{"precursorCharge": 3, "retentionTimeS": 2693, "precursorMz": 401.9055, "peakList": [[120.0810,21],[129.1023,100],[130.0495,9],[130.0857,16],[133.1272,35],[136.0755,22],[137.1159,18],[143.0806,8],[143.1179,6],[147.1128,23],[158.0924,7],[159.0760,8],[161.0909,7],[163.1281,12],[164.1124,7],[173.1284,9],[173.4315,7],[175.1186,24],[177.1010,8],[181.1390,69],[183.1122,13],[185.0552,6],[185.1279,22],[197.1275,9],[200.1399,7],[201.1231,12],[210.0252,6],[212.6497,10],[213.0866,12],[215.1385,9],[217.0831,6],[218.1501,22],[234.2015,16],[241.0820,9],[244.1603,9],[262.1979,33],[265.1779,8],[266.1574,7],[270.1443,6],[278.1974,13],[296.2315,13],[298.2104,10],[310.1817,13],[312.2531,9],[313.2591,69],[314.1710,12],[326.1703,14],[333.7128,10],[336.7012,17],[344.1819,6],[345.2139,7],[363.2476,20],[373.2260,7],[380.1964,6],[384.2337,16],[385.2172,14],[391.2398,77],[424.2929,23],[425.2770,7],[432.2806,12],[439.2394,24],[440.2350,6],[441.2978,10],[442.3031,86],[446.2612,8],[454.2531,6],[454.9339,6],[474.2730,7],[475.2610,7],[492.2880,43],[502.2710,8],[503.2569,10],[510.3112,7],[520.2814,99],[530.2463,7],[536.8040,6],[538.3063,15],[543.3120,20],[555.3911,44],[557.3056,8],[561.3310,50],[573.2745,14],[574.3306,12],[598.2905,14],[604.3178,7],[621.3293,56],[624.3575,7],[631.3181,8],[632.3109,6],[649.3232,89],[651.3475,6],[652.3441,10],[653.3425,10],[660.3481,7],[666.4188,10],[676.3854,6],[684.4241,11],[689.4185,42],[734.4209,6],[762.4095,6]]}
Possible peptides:
#1 R(+6.02)VEEELEK(+4.03)R(+6.02) [confident]
Theoretical neutral mass: 1202.6960 Da | Explained intensity: 47% | Bond coverage: 7 of 8 | Organism: Homo sapiens | Observed mass: 1202.695 Da
Interpreted peaks:
y1: 181.14
y2: 313.26
y3: 442.30
y4: 555.39
y4^2: 278.20
y5: 684.42
b2: 262.20
b3: 391.24
b4: 520.28
b5: 649.32
b6: 762.41
y1-18: 163.13
y1-17: 164.11
y2-17: 296.23
y3-18: 424.29
y3-17: 425.28
y3-18^2: 212.65
y5-18: 666.42
y5-18^2: 333.71
b3-18: 373.23
b4-18: 502.27
b4-17: 503.26
b5-18: 631.32
a2: 234.20
a3: 363.25
a4: 492.29
a5: 621.33

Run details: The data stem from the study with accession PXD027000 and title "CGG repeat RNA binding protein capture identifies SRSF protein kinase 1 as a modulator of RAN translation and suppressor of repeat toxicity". Sample: Homo sapiens. Sample conditions: strain: HEK293T; material: cells; extract: FLAG pull-down of PP7-tagged RNA. Proteolysis was carried out with trypsin. How were the spectra acquired? On Orbitrap Fusion, using HCD.